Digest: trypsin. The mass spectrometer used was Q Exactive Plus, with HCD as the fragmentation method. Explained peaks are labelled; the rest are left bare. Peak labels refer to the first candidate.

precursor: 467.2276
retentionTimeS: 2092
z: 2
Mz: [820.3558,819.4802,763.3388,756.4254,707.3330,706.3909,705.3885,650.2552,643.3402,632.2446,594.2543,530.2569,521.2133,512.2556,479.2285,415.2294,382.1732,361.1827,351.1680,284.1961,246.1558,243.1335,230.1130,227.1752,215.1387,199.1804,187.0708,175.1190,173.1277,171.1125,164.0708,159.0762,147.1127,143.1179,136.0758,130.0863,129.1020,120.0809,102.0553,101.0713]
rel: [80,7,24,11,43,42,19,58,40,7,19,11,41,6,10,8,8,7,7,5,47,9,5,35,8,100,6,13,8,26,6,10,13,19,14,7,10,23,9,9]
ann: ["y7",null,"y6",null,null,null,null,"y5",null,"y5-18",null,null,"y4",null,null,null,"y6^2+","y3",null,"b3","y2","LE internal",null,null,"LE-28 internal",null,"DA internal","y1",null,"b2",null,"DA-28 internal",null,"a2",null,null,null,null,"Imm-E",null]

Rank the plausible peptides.
LGLEC[+57.0215]DAR [0.99]
Likely interfering peptide: ILIDQGM[+15.9949]K/2 at m/z 467.26, with 147.11 is y1, 227.18 is b2, 351.17 is y3, 479.23 is y4, 594.25 is y5, 707.33 is y6